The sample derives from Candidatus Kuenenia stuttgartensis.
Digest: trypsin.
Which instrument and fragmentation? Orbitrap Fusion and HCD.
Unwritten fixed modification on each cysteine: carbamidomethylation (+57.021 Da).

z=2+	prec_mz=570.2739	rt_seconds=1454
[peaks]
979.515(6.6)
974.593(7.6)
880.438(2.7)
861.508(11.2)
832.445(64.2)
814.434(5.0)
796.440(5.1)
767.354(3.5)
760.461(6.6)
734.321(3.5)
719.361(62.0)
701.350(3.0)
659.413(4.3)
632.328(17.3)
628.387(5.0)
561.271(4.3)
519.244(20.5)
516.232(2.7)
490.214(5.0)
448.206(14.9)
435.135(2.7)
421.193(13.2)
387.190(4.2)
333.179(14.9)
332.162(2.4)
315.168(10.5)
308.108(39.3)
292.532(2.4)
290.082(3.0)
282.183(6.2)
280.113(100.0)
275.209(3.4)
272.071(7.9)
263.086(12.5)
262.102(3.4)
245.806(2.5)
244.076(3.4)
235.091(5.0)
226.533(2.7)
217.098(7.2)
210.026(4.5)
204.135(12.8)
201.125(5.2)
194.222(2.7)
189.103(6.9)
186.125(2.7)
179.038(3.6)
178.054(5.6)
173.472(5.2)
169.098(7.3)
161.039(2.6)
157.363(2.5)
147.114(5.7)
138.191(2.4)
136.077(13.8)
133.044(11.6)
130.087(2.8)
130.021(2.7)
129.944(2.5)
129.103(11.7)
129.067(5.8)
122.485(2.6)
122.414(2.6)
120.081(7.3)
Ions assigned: 120.081: immonium F | 129.103: y1-H2O+ | 130.087: y1-NH3+ | 133.044: a1+ | 147.114: y1+ | 186.125: y2-H2O+ | 201.125: LS internal | 204.135: y2+ | 280.113: a2+ | 308.108: b2+ | 315.168: y3-H2O+ | 333.179: y3+ | 387.190: SLAD internal | 421.193: b3+ | 448.206: y4+ | 490.214: b4-H2O+ | 519.244: y5+ | 561.271: parent-H2O++ | 632.328: y6+ | 701.350: y7-H2O+ | 719.361: y7+ | 814.434: y8-H2O+ | 832.445: y8+ | 979.515: y9+
Best match: CFLSLADEGK, 0.99
Elemental formula: C49H78N12O17S
Precursor error: +0.3 ppm
Intensity explained: 70%
Bonds covered: 9 of 9
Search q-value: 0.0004
Protein: Putative Na(+)-translocating NADH-quinone reductase subunit F (NqrF, Q1Q254)
Neutral mass: 1138.533 Da